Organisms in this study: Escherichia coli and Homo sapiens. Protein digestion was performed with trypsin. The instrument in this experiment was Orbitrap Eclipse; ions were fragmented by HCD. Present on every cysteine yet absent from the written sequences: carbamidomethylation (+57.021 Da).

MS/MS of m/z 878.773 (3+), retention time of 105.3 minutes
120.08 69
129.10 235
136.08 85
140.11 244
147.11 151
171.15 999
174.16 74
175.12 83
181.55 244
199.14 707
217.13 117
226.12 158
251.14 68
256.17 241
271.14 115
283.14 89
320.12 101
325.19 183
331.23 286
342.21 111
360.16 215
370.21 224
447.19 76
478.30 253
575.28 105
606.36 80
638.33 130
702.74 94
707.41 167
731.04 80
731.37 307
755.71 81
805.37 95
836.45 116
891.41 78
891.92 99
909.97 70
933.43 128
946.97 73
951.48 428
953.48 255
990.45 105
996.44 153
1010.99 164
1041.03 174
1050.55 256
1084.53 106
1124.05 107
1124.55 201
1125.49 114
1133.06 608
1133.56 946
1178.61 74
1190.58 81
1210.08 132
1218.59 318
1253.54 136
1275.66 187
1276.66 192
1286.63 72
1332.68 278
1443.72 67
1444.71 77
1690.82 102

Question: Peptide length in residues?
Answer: 23 residues long.

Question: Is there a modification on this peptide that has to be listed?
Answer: Yes, this peptide carries propionylation on K22.

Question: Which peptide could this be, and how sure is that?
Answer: VVGNPFDSKTEQGPQVDETQFK[+56.0262]K [good]

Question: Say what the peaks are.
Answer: 171.15 a2, 1133.56 y19(2+)+i, 199.14 b2, 1133.06 y19(2+), 951.48 y7, 1218.59 y21(2+), 331.23 y2, 1332.68 y11, 1050.55 y8, 953.48 y16(2+), 478.30 y3, 256.17 b3, 129.10 y1-H2O, 370.21 b4, 360.16 internal PFD, 1124.55 y19-NH3(2+), 1276.66 y10+i, 1275.66 y10, 325.19 internal PQV, 707.41 y5, 1010.99 y17(2+), 226.12 internal PQ, 147.11 y1, 1210.08 y21-NH3(2+), 638.33 y10(2+), 836.45 y6, 271.14 internal VGN, 342.21 a4, 1124.05 y19-H2O(2+), 1084.53 y18(2+), 575.28 internal PFDSK, 1690.82 y14, 283.14 internal QGP, 606.36 y4, 1444.71 y12-NH3+i, 447.19 internal PFDS, 1178.61 y9, 909.97 y15(2+), 120.08 imm(F), 1443.72 y12-NH3

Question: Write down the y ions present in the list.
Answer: y1, y2, y3, y4, y5, y6, y7, y8, y9, y10, y11, y14, y15, y16, y17, y18, y19 and y21.

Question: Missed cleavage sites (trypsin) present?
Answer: missed=1; after K9.

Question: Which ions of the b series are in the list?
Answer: b2, b3 and b4.

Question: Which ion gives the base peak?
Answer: The identity of the m/z 171.15 peak is a2: the first 2 residues (VV), charge 1+, minus CO.